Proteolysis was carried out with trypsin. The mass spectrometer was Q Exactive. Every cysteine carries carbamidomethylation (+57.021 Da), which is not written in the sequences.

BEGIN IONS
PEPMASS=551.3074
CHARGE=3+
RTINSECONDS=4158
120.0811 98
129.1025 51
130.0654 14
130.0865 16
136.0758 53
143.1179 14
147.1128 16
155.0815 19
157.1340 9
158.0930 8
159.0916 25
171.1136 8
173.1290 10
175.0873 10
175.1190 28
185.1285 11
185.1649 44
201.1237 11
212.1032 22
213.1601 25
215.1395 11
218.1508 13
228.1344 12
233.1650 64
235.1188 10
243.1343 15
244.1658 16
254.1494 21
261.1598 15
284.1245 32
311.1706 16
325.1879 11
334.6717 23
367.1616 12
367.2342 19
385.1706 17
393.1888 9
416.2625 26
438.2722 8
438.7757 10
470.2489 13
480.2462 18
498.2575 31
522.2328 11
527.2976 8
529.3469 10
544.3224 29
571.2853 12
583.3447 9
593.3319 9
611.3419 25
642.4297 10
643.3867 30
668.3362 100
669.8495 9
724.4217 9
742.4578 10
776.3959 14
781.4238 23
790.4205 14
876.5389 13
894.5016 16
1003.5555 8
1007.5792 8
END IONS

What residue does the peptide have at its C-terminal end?
Lysine (K).

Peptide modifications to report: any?
Nope.

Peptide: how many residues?
Peptide length = 15 residues.

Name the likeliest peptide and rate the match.
LFPGETLIIPTGHEK
Estimated confidence: very strong

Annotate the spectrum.
147.1128 is y1, 571.2853 is y5, 668.3362 is y6, 334.6717 is y6++, 781.4238 is y7, 894.5016 is y8, 1007.5792 is y9, 261.1598 is b2, 129.1025 is y1-H2O, 130.0865 is y1-NH3, 233.1650 is a2, 284.1245 is internal PGE, 385.1706 is internal PGET, 393.1888 is internal PTGH, 498.2575 is internal PGETL, 522.2328 is internal PTGHE, 611.3419 is internal PGETLI, 120.0811 is Imm-F

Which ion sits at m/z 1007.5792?
The ion y9 gives the peak at m/z 1007.5792; it corresponds to the last 9 residues (LIIPTGHEK), charge 1+.

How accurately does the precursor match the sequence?
Theory gives m/z 551.3066; the error is then +1.4 ppm.